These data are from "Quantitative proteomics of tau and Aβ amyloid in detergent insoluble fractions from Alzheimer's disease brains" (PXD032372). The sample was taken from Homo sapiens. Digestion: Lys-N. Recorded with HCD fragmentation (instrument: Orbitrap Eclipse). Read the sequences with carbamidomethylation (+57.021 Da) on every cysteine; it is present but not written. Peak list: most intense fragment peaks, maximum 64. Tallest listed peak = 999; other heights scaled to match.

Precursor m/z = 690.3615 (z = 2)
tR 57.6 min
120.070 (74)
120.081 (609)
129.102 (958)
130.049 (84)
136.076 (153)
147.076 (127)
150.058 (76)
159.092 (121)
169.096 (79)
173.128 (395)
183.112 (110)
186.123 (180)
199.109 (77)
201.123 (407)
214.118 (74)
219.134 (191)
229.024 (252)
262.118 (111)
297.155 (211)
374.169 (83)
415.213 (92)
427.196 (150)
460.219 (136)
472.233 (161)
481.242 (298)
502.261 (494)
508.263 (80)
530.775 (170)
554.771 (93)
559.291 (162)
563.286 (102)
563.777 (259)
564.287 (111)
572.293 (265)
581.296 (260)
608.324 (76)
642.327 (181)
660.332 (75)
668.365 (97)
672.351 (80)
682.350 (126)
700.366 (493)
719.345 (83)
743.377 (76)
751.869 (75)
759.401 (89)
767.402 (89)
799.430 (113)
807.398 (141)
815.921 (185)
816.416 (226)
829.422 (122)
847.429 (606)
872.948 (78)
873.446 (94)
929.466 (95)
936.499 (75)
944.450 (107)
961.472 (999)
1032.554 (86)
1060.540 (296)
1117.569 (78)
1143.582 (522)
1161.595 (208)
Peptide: KSTGGAPTFNVTVT
Confidence: strong, 90%
Chemical formula: C60H98N16O21; Monoisotopic mass: 1378.7092 Da; Matched intensity: 57%; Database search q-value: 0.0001; Neutral mass: 1378.708 Da; Order taken from the database: K1-A6, P7-T8, V13-T14
Annotation:
120.070 (74) (unknown)
120.081 (609) (Imm-F)
129.102 (958) (unknown)
130.049 (84) (unknown)
136.076 (153) (unknown)
147.076 (127) (unknown)
150.058 (76) (unknown)
159.092 (121) (unknown)
169.096 (79) (AP internal)
173.128 (395) (unknown)
183.112 (110) (unknown)
186.123 (180) (NV-CO internal)
199.109 (77) (b2-NH3)
201.123 (407) (y2-H2O)
214.118 (74) (NV internal)
219.134 (191) (y2)
229.024 (252) (unknown)
262.118 (111) (FN internal)
297.155 (211) (unknown)
374.169 (83) (unknown)
415.213 (92) (b9-H2O++)
427.196 (150) (unknown)
460.219 (136) (PTFN internal)
472.233 (161) (b10-H2O++)
481.242 (298) (b10++)
502.261 (494) (b6)
508.263 (80) (unknown)
530.775 (170) (b11++)
554.771 (93) (unknown)
559.291 (162) (PTFNV internal)
563.286 (102) (unknown)
563.777 (259) (unknown)
564.287 (111) (unknown)
572.293 (265) (b12-H2O++)
581.296 (260) (b12++)
608.324 (76) (unknown)
642.327 (181) (unknown)
660.332 (75) (PTFNVT internal)
668.365 (97) (unknown)
672.351 (80) (unknown)
682.350 (126) (b8-H2O)
700.366 (493) (b8)
719.345 (83) (unknown)
743.377 (76) (unknown)
751.869 (75) (unknown)
759.401 (89) (unknown)
767.402 (89) (unknown)
799.430 (113) (unknown)
807.398 (141) (unknown)
815.921 (185) (unknown)
816.416 (226) (unknown)
829.422 (122) (b9-H2O)
847.429 (606) (b9)
872.948 (78) (unknown)
873.446 (94) (unknown)
929.466 (95) (unknown)
936.499 (75) (unknown)
944.450 (107) (b10-NH3)
961.472 (999) (b10)
1032.554 (86) (unknown)
1060.540 (296) (b11)
1117.569 (78) (unknown)
1143.582 (522) (b12-H2O)
1161.595 (208) (b12)